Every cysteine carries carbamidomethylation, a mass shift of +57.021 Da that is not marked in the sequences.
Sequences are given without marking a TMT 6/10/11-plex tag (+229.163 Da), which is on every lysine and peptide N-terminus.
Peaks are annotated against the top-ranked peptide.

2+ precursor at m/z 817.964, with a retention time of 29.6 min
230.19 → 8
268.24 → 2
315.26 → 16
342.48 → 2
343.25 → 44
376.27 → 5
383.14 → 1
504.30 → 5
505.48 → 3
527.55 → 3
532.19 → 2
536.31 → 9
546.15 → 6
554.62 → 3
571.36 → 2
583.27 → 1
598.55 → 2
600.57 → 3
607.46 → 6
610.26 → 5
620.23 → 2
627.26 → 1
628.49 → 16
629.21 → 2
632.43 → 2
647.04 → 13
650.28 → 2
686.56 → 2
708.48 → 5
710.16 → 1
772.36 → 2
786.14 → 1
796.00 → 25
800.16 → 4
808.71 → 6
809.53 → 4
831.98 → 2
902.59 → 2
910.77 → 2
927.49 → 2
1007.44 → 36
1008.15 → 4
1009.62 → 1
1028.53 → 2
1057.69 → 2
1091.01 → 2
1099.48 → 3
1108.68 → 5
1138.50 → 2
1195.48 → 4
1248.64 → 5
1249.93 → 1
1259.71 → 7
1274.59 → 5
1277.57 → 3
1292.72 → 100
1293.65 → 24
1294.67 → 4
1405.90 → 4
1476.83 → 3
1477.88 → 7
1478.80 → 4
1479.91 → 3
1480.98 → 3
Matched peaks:
1292.72,y(10)
343.25,b(1)
1007.44,y(7)
1293.65,y(10) iso1
315.26,a(1)
628.49,b(4)
647.04,y(10)++
536.31,y(2)
1259.71,b(10)
607.46,y(3)
708.48,y(4)
504.30,y(7)++
1108.68,y(8)
376.27,y(1)
600.57,a(4)
527.55,b(3)
598.55,y(9)++
Peptide matches:
  LPSTPTTTACK	secure
Mods: only the fixed ones | Calculated monoisotopic mass: 1633.9115 Da | Explained intensity: 65% | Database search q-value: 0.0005 | Protein match: La-related protein 4B (Larp4b, Q6A0A2) | Position in protein: 626-636 | Organism: Mus musculus | Order not shown by the fragments: P5-T7

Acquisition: Species in the dataset: Homo sapiens and Mus musculus. Digestion: trypsin. For these spectra the fragmentation method was CID. MS2 resolution: low (0.5 m/z tolerance).